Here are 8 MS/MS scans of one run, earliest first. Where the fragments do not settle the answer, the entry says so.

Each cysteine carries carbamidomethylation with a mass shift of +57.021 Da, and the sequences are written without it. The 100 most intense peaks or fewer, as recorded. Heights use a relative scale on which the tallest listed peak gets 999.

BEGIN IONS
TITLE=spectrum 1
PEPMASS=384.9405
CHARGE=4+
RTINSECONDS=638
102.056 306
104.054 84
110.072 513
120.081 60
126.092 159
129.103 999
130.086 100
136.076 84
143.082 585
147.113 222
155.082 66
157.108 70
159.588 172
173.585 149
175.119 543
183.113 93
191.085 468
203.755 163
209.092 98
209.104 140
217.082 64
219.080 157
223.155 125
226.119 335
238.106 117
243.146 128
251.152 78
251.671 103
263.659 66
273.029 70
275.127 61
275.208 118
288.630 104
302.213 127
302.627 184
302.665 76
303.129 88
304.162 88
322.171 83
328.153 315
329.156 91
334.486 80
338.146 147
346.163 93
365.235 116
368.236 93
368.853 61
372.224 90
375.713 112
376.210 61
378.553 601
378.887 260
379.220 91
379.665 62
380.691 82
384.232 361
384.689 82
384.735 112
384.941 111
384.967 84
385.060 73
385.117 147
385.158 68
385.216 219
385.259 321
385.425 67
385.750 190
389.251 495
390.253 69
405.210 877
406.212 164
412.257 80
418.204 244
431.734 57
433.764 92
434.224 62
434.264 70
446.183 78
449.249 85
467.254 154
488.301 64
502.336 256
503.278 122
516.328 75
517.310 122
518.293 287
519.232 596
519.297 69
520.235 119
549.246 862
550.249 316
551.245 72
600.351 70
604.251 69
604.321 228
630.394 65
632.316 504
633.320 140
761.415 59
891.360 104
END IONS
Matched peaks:
175.119: y(1) +R
304.162: y(2) +E
405.210: y(3) +T
518.293: y(4) +I
761.415: y(6) +DK
431.734: y(7)^2+ +T
467.254: y(8)^2+ +A
209.104: b(2) +HA
346.163: b(3) +H
173.585: b(3)^2+
238.106: b(4)^2+ +E
604.251: b(5) +E
302.627: b(5)^2+
338.146: b(6)^2+ +A
891.360: b(8) +TD
446.183: b(8)^2+
157.108: y(1)-18
328.153: b(3)-18
379.665: b(7)-18^2+
384.941: parent^4+
102.056: E immonium
110.072: H immonium
303.129: b(5)^2+ isotope
329.156: b(3)-18 isotope
406.212: y(3) isotope
519.297: y(4) isotope
First choice: HAHEEATDKITER
Probability correct: 0.99
Competing matches: nothing close

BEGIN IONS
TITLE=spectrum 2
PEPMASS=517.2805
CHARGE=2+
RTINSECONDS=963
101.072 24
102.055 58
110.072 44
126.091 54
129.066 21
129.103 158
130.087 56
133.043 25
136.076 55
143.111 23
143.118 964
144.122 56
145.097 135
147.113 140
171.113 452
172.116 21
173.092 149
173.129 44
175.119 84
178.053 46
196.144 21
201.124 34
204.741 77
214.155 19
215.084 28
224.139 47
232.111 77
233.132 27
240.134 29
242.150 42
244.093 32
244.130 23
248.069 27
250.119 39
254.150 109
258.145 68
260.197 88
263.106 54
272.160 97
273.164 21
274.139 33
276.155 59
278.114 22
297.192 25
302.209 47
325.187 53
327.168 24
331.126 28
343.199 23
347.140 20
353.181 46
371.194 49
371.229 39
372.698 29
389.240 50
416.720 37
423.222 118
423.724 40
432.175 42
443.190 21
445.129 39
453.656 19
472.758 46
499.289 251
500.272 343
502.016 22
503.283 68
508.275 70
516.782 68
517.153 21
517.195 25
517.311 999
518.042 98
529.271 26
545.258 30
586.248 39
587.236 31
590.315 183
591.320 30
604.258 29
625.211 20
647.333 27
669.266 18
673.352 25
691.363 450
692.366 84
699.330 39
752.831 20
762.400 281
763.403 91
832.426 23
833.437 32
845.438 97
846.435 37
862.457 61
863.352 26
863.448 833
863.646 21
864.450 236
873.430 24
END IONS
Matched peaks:
147.113: y(1) +K
260.197: y(2) +I
389.240: y(3) +E
503.283: y(4) +N
590.315: y(5) +S
691.363: y(6) +T
762.400: y(7) +A
863.448: y(8) +T
171.113: b(2) +AV
272.160: b(3) +T
343.199: b(4) +A
129.103: y(1)-18
130.087: y(1)-17
371.229: y(3)-18
673.352: y(6)-18
372.698: y(7)-18^2+
845.438: y(8)-18
423.222: y(8)-18^2+
472.758: y(9)-18^2+
254.150: b(3)-18
325.187: b(4)-18
143.118: a(2)
508.275: parent-18^2+
145.097: int(TA-28)
173.092: int(TA)
173.129: int(VT-28)
201.124: int(VT)
244.093: int(NE)
274.139: int(TAT)
331.126: int(SNE)
432.175: int(TSNE)
102.055: E immonium
144.122: a(2) isotope
172.116: b(2) isotope
273.164: b(3) isotope
423.724: y(8)-18^2+ isotope
591.320: y(5) isotope
692.366: y(6) isotope
763.403: y(7) isotope
846.435: y(8)-18 isotope
864.450: y(8) isotope
First choice: AVTATSNEIK
Probability correct: 0.99
Competing matches: nothing close

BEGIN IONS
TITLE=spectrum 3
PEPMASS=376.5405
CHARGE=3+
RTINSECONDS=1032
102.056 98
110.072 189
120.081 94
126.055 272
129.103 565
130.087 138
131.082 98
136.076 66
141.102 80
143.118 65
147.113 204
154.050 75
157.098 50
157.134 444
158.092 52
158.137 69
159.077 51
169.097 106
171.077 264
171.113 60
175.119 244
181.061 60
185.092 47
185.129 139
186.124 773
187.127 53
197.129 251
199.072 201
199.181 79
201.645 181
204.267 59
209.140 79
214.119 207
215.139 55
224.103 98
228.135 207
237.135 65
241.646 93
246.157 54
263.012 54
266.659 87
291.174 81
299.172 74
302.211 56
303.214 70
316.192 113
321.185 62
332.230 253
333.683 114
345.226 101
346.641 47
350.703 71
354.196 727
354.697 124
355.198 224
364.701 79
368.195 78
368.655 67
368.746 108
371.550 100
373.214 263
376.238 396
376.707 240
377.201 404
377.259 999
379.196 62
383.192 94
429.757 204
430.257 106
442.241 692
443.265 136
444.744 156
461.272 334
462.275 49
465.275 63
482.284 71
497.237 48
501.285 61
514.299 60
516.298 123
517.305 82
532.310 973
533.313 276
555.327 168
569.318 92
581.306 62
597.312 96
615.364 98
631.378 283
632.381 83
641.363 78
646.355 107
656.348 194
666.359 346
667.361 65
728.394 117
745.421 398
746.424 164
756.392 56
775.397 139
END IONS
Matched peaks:
147.113: y(1) +K
332.230: y(3) +GK
461.272: y(4) +E
532.310: y(5) +A
266.659: y(5)^2+
631.378: y(6) +V
316.192: y(6)^2+
745.421: y(7) +N
373.214: y(7)^2+
429.757: y(8)^2+ +I
465.275: y(9)^2+ +A
199.072: b(2) +E(-h2o)S
383.192: b(4) +AI
497.237: b(5) +N
129.103: y(1)-18
130.087: y(1)-17
443.265: y(4)-18
514.299: y(5)-18
728.394: y(7)-17
364.701: y(7)-17^2+
181.061: b(2)-18
171.077: a(2)
355.198: a(4)
299.172: int(AIN)
102.056: E immonium
430.257: y(8)^2+ isotope
462.275: y(4) isotope
533.313: y(5) isotope
632.381: y(6) isotope
746.424: y(7) isotope
First choice: E(-h2o)SAINVAEGKK
Probability correct: 0.45
Competing matches: ES(-h2o)AINVAEGKK (0.40)

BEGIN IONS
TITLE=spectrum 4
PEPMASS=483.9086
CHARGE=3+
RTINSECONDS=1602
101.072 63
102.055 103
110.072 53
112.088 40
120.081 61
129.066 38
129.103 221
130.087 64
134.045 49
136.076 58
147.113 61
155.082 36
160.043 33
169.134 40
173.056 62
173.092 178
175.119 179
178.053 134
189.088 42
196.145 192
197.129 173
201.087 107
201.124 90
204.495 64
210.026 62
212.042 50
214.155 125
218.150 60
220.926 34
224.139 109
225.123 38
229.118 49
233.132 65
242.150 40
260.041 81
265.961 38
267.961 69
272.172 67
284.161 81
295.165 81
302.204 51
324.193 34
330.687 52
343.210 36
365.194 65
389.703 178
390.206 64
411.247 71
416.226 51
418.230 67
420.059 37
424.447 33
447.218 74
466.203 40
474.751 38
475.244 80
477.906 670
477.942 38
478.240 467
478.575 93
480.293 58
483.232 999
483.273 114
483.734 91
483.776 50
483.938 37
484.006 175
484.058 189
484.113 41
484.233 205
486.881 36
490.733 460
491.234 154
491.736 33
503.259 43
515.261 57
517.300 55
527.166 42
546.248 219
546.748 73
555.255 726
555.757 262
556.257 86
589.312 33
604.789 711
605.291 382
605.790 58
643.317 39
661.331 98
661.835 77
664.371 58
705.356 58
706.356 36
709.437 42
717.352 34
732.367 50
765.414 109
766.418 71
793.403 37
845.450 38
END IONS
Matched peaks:
175.119: y(1) +R
389.703: y(6)^2+
447.218: y(7)^2+ +D
490.733: y(8)^2+ +S
555.255: y(9)^2+ +E
604.789: y(10)^2+ +V
661.331: y(11)^2+ +L
242.150: b(2) +QL
546.248: y(9)-18^2+
224.139: b(2)-18
225.123: b(2)-17
324.193: b(3)-17
101.072: a(1)
214.155: a(2)
477.906: parent-18^3+
201.124: int(VE-28)
229.118: int(VE)
102.055: E immonium
112.088: R-17 immonium
390.206: y(6)^2+ isotope
478.240: parent-18^3+ isotope
478.575: parent-18^3+ 2nd isotope
491.234: y(8)^2+ isotope
491.736: y(8)^2+ 2nd isotope
546.748: y(9)-18^2+ isotope
555.757: y(9)^2+ isotope
556.257: y(9)^2+ 2nd isotope
605.291: y(10)^2+ isotope
605.790: y(10)^2+ 2nd isotope
661.835: y(11)^2+ isotope
First choice: QLVESDM(diox)NGLRR
Probability correct: 0.90
Competing matches: nothing close

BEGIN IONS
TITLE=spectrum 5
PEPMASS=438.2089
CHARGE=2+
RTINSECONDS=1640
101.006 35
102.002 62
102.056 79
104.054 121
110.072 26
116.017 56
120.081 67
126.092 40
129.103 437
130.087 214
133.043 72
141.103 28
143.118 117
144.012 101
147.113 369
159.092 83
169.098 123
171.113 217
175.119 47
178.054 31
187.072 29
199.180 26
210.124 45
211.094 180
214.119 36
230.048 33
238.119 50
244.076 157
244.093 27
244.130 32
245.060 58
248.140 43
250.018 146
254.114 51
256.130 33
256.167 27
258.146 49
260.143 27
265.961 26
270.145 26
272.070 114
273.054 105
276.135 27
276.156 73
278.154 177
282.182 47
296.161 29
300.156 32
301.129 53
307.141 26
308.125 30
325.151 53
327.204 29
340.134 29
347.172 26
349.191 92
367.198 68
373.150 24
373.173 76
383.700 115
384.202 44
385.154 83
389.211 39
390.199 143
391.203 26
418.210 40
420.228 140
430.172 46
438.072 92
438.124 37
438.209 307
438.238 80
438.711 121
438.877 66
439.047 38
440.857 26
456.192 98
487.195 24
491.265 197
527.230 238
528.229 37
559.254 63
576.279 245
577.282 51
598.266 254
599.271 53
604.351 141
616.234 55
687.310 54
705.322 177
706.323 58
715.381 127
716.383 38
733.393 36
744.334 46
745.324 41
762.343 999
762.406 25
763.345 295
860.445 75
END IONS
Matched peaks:
147.113: y(1) +K
278.154: y(2) +M
349.191: y(3) +A
420.228: y(4) +A
491.265: y(5) +A
604.351: y(6) +L
715.381: y(7) +E(-h2o)
272.070: b(2) +CE(-h2o)
385.154: b(3) +L
456.192: b(4) +A
527.230: b(5) +A
598.266: b(6) +A
129.103: y(1)-18
130.087: y(1)-17
260.143: y(2)-18
133.043: a(1)
244.076: a(2)
438.209: parent^2+
214.119: int(AAA)
256.167: int(LAA)
296.161: int(E(-h2o)LA)
327.204: int(LAAA)
367.198: int(E(-h2o)LAA)
104.054: M immonium
438.711: parent^2+ isotope
528.229: b(5) isotope
599.271: b(6) isotope
716.383: y(7) isotope
First choice: CE(-h2o)LAAAMK
Probability correct: 0.90
Competing matches: nothing close

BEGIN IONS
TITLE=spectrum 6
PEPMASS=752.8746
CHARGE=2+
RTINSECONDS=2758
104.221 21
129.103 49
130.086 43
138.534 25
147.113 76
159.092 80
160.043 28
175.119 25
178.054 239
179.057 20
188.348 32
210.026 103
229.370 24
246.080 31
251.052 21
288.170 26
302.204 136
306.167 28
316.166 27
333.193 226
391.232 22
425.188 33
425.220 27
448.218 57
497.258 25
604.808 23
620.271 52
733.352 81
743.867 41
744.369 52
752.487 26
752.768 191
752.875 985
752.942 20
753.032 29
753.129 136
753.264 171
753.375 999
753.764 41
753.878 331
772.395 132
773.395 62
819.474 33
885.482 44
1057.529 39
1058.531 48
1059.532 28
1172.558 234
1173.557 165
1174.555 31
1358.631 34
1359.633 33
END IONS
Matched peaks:
147.113: y(1) +K
333.193: y(2) +W
448.218: y(3) +D
620.271: y(5) +GD
733.352: y(6) +I
772.395: b(7)
885.482: b(8) +I
1057.529: b(10) +GD
1172.558: b(11) +D
1358.631: b(12) +W
129.103: y(1)-18
130.086: y(1)-17
316.166: y(2)-17
743.867: parent-18^2+
752.875: parent^2+
159.092: W immonium
744.369: parent-18^2+ isotope
773.395: b(7) isotope
1058.531: b(10) isotope
1059.532: b(10) 2nd isotope
1173.557: b(11) isotope
1174.555: b(11) 2nd isotope
1359.633: b(12) isotope
First choice: LRSSVNDIGDDWK
Probability correct: 0.90
Competing matches: nothing close

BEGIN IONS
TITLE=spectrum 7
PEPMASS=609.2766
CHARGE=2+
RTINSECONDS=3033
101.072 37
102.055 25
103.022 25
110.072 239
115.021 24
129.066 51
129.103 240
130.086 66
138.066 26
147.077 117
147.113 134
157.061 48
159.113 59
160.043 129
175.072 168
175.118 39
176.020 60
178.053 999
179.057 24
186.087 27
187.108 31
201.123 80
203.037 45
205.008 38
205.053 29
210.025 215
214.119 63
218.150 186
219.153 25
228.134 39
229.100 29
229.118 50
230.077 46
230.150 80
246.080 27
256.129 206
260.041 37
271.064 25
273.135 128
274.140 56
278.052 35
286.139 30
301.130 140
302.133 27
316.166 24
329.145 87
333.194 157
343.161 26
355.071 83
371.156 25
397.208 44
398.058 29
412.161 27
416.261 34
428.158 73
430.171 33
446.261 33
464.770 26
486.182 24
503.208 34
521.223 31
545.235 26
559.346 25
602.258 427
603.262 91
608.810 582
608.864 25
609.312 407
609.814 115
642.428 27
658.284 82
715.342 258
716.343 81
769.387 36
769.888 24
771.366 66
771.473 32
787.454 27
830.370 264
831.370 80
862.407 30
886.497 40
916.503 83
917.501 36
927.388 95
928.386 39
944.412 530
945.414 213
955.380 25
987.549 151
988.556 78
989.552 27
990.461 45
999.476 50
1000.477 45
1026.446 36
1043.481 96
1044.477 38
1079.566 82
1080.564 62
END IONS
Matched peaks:
147.113: y(1) +K
333.194: y(2) +W
545.235: y(4) +D(-h2o)D
602.258: y(5) +G
715.342: y(6) +I
830.370: y(7) +D
944.412: y(8) +N
1043.481: y(9) +V
175.072: b(2) +SS
503.208: b(5) +VND
129.103: y(1)-18
130.086: y(1)-17
316.166: y(2)-17
927.388: y(8)-17
1026.446: y(9)-17
157.061: b(2)-18
256.129: b(3)-18
371.156: b(4)-17
486.182: b(5)-17
147.077: a(2)
286.139: int(DIG)
329.145: int(VND)
343.161: int(NDI)
603.262: y(5) isotope
716.343: y(6) isotope
831.370: y(7) isotope
928.386: y(8)-17 isotope
945.414: y(8) isotope
1044.477: y(9) isotope
First choice: SSVNDIGD(-h2o)DWK
Probability correct: 0.45
Competing matches: SSVNDIGDD(-h2o)WK (0.45)

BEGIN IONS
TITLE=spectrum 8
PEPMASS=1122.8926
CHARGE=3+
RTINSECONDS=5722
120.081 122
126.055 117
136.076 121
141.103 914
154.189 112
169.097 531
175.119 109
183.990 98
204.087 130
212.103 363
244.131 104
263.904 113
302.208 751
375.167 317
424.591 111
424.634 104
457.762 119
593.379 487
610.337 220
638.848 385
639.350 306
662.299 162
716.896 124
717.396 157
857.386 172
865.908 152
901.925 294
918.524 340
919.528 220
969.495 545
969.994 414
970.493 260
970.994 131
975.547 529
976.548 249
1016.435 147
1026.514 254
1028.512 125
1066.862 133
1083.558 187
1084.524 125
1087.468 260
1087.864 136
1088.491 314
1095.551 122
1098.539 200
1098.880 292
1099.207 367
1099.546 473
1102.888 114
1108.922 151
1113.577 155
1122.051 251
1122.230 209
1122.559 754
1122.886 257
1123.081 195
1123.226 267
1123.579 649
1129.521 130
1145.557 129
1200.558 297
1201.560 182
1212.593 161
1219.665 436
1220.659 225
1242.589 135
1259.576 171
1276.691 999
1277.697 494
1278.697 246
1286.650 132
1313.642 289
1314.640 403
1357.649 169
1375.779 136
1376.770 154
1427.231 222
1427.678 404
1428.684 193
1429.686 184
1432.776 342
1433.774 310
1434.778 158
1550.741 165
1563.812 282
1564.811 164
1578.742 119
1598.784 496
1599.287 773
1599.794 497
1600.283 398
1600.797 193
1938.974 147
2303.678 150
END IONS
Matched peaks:
593.379: y(5)
918.524: y(8) +PPM
975.547: y(9) +G
1219.665: y(11) +PF
610.337: y(11)^2+
1276.691: y(12) +G
638.848: y(12)^2+
1432.776: y(14) +GV
716.896: y(14)^2+
1563.812: y(15) +M
969.495: y(18)^2+ +PNY
1026.514: y(19)^2+ +N
1598.784: y(30)^2+
1098.539: y(31)^3+ +P
169.097: b(2) +AP
857.386: b(9)
1087.468: b(11) +TE
1200.558: b(12) +I
1313.642: b(13) +I
1427.678: b(14) +N
141.103: a(2)
1122.230: parent^3+
212.103: int(NP)
375.167: int(PNY)
662.299: int(PNYMGV)
120.081: F immonium
136.076: Y immonium
639.350: y(12)^2+ isotope
717.396: y(14)^2+ isotope
919.528: y(8) isotope
969.994: y(18)^2+ isotope
970.493: y(18)^2+ 2nd isotope
970.994: y(18)^2+ 3rd isotope
976.548: y(9) isotope
1098.880: y(31)^3+ isotope
1099.207: y(31)^3+ 2nd isotope
1099.546: y(31)^3+ 3rd isotope
1122.559: parent^3+ isotope
1122.886: parent^3+ 2nd isotope
1123.226: parent^3+ 3rd isotope
1201.560: b(12) isotope
1220.659: y(11) isotope
1277.697: y(12) isotope
1278.697: y(12) 2nd isotope
1314.640: b(13) isotope
1428.684: b(14) isotope
1429.686: b(14) 2nd isotope
1433.774: y(14) isotope
1434.778: y(14) 2nd isotope
1564.811: y(15) isotope
1599.287: y(30)^2+ isotope
1599.794: y(30)^2+ 2nd isotope
1600.283: y(30)^2+ 3rd isotope
First choice: APPCSGSSITEIINPNYMGVGPFGPPMPLHVK with an M+2 precursor
Probability correct: 0.90
Competing matches: nothing close

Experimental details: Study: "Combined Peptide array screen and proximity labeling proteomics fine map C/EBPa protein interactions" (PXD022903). Organism: Homo sapiens. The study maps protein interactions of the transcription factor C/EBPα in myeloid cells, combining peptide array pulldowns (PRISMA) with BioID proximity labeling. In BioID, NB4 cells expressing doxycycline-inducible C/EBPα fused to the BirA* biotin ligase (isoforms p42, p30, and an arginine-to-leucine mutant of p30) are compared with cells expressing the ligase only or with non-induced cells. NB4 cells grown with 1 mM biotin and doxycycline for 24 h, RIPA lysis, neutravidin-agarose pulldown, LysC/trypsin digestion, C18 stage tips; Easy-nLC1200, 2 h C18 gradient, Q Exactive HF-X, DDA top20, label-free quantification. Digestion was done with trypsin. Fragmentation mode: HCD.